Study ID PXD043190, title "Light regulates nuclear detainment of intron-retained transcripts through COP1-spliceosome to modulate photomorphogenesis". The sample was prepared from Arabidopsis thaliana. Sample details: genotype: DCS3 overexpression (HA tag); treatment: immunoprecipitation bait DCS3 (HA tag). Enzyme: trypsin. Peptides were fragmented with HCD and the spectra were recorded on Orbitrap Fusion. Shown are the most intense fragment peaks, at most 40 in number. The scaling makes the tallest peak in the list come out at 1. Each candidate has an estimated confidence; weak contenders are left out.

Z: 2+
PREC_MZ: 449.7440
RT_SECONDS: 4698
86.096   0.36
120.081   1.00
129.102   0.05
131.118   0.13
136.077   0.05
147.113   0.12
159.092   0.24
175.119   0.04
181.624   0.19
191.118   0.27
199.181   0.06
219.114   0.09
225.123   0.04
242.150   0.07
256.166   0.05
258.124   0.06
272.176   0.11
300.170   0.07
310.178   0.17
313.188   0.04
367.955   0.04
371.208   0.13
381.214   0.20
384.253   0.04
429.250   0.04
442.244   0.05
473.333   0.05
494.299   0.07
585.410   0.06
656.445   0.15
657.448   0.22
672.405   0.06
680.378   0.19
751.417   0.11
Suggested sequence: FAWLAYK (very high, 99%)
Mods: none
Calculated monoisotopic mass: 897.4749 Da
Precursor mass error: -1.6 ppm
Explained intensity: 72%
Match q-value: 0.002
Peptide ends: one end was not made by the enzyme
Stretches of unproven order: none
Fragment assignments:
| m/z | ion |
|---|---|
| 147.113 | y(1) +K |
| 310.178 | y(2) +Y |
| 381.214 | y(3) +A |
| 494.299 | y(4) +L |
| 680.378 | y(5) +W |
| 751.417 | y(6) +A |
| 219.114 | b(2) +FA |
| 129.102 | y(1)-H2O |
| 191.118 | a(2) |
| 258.124 | int AW |
| 272.176 | int WL-CO |
| 300.170 | int WL |
| 371.208 | int AWL |
| 442.244 | int AWLA |
| 86.096 | immonium L/I |
| 120.081 | immonium F |
| 136.077 | immonium Y |
| 159.092 | immonium W |